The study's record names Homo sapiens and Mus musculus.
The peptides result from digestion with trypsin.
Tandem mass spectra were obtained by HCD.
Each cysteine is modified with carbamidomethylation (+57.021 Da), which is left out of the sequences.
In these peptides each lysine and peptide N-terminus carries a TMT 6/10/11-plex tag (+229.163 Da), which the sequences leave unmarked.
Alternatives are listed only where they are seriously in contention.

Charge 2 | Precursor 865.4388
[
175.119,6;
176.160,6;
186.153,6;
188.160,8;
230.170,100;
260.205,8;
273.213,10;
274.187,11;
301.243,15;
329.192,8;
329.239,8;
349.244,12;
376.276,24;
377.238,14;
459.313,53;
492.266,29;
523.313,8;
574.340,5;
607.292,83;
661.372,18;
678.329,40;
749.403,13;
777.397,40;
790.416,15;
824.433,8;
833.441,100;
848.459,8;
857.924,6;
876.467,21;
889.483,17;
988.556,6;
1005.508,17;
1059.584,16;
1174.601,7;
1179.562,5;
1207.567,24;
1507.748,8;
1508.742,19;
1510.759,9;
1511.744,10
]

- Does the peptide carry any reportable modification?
  Yes. Mods: deamidation on Q7 and oxidation on M10.

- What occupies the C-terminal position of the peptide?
  K (lysine).

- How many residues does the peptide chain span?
  A total of 11 residues.

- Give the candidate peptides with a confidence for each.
  FDDAVVQ(deam)SDM(ox)K 99%

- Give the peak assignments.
  376.276	y1
523.313	y2
377.238	b1
492.266	b2
607.292	b3
678.329	b4
777.397	b5
876.467	b6
1005.508	b7
1207.567	b9
459.313	y2-CH4SO
574.340	y3-CH4SO
661.372	y4-CH4SO
790.416	y5-CH4SO
889.483	y6-CH4SO
988.556	y7-CH4SO
1059.584	y8-CH4SO
349.244	a1
749.403	a5
833.441	precursor-CH4SO++
230.170	intact tag

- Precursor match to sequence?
  The computed m/z is 865.4396; the error is therefore -0.9 ppm.

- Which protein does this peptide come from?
  Heat shock cognate 71 kDa protein (HSPA8, P11142, Homo sapiens), residues 78 to 88 (shared; other genes: 1).

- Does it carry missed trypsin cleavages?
  None.